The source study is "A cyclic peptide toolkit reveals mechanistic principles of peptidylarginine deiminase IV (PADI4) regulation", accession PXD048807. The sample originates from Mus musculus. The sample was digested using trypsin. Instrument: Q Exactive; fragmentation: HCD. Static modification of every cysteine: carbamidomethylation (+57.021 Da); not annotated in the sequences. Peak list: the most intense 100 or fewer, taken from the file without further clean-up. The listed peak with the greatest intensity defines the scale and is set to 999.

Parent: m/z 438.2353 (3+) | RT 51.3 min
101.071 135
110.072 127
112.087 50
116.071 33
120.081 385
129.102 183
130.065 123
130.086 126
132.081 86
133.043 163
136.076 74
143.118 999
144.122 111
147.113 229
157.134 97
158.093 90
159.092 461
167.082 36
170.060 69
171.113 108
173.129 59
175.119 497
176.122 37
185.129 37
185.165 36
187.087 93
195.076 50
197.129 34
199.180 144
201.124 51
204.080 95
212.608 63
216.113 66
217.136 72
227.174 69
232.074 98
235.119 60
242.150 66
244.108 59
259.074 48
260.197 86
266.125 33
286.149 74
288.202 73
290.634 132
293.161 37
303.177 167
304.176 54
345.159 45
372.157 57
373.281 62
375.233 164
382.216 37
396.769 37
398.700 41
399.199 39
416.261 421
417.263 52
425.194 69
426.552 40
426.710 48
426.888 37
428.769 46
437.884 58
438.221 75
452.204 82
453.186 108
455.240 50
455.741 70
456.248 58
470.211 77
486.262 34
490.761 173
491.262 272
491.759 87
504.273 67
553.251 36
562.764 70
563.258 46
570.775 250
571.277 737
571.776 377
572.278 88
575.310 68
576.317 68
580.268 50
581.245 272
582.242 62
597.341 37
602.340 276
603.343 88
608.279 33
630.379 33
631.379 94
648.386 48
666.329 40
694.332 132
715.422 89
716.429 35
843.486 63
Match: QGFHQLWLQR
Assignment confidence: 0.99
Modified residues: none
Formula: C61H89N19O14
Calculated monoisotopic mass: 1311.6836 Da
Explained intensity: 35%
Backbone bonds with an ion: 6 of 9
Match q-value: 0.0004
Protein: U3 small nucleolar RNA-associated protein 4 homolog (Utp4, Q8R2N2)
Residues: 570-579
Precursor neutral mass: 1311.684 Da
Order taken from the database: Q1-H4
Fragment matches: {"101.071": "a1+", "110.072": "imm. H", "112.087": "imm. R-NH3", "120.081": "imm. F", "158.093": "a2+", "159.092": "imm. W", "175.119": "y1+", "176.122": "y1+ iso1", "286.149": "y2-NH3+", "290.634": "b5-H2O++", "293.161": "y4-NH3++", "303.177": "y2+", "416.261": "y3+", "417.263": "y3+ iso1", "452.204": "b4-H2O+", "453.186": "b4-NH3+", "470.211": "b4+", "580.268": "b5-H2O+", "581.245": "b5-NH3+", "582.242": "b5-NH3+ iso1", "602.340": "y4+", "603.343": "y4+ iso1", "694.332": "b6-NH3+", "715.422": "y5+", "716.429": "y5+ iso1", "843.486": "y6+"}